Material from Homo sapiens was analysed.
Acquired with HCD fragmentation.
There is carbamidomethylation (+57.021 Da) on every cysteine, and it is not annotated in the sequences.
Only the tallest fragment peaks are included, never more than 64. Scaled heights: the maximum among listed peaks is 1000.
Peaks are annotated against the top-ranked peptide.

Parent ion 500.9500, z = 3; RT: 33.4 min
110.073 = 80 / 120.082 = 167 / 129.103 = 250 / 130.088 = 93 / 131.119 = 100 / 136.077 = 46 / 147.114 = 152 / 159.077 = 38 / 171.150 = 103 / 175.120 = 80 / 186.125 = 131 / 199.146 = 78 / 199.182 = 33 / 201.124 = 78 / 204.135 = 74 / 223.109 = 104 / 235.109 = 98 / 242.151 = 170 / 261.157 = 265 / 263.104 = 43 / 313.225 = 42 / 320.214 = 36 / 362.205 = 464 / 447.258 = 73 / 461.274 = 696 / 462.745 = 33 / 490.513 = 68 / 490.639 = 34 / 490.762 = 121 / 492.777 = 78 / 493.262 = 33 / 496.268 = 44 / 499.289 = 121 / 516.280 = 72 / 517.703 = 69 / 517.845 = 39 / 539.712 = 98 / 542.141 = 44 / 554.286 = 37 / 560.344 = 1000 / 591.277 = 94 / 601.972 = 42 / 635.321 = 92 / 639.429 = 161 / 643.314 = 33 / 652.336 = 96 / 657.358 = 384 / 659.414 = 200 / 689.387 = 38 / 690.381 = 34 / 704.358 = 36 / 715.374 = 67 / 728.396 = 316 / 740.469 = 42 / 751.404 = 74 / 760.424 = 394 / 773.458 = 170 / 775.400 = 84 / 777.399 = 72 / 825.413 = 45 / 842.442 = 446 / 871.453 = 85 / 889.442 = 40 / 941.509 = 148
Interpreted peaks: 129.10 [y1-H2O] | 130.09 [y1-NH3] | 147.11 [y1] | 159.08 [internal-TG] | 171.15 [internal-VV-CO] | 186.13 [y2-H2O] | 199.15 [internal-VV] | 201.12 [internal-VT] | 204.14 [y2] | 261.16 [y3] | 313.23 [b3] | 362.21 [y4] | 461.27 [y5] | 462.75 [b10-NH3(2+)] | 492.78 [y11-H2O(2+)] | 499.29 [b5] | 560.34 [y6] | 657.36 [b7] | 659.41 [y7] | 728.40 [b8] | 773.46 [y8] | 825.41 [b9-NH3] | 842.44 [b9] | 941.51 [b10]
Proposed sequence: KAIADTGANVVVTGGK - probable, 90%
PTMs: none; Molecular formula: C64H113N19O22; Precursor error: -1.7 ppm; Intensity explained: 63%; Protein: T-complex protein 1 subunit theta (CCT8, P50990); Position in protein: 281-296; Organism: Homo sapiens; Precursor neutral mass: 1499.828 Da